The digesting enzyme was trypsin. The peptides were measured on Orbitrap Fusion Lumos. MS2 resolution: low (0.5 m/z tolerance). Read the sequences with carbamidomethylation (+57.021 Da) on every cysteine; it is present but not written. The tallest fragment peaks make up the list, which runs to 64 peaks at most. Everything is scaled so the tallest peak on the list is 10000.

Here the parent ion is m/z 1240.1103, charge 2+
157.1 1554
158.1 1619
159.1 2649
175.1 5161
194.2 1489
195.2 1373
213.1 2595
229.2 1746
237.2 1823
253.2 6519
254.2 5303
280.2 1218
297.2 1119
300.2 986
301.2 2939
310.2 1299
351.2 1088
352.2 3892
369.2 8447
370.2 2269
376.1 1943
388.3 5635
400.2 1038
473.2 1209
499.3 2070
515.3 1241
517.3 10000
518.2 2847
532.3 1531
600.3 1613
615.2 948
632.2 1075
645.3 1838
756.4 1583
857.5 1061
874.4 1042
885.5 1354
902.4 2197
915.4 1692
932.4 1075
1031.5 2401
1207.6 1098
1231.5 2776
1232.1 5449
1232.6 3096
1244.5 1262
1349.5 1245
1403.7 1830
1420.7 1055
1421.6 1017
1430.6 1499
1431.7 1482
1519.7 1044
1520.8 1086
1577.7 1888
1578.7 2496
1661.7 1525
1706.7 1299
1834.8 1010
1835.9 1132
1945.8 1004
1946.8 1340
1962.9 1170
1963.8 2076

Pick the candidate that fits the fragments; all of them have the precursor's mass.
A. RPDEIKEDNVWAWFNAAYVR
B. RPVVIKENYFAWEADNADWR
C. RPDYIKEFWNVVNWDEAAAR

Choose C, RPDYIKEFWNVVNWDEAAAR. Matched b and y ions: 3 for A, 2 for B and 19 for C.

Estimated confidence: 99%
Ion assignments: 157.1 -> y1-H2O+; 158.1 -> y1-NH3+; 159.1 -> imm W; 175.1 -> y1+; 229.2 -> y2-NH3+; 237.2 -> b2-NH3+; 300.2 -> y3-NH3+; 351.2 -> b3-H2O+; 352.2 -> b3-NH3+; 369.2 -> b3+; 388.3 -> y4+; 499.3 -> y5-H2O+; 515.3 -> b4-NH3+; 517.3 -> y5+; 518.2 -> y5+ M+1; 532.3 -> b4+; 615.2 -> y6-NH3+; 632.2 -> y6+; 645.3 -> b5+; 756.4 -> b6-NH3+; 874.4 -> a7+; 885.5 -> b7-NH3+; 902.4 -> b7+; 915.4 -> y8-NH3+; 932.4 -> y8+; 1031.5 -> y9+; 1207.6 -> a9+; 1232.1 -> p-NH3++; 1244.5 -> y11+; 1349.5 -> b10+; 1420.7 -> a11+; 1430.6 -> y12+; 1577.7 -> y13+; 1661.7 -> b13+; 1706.7 -> y14+; 1834.8 -> y15+; 1835.9 -> y15+ M+1; 1962.9 -> b15+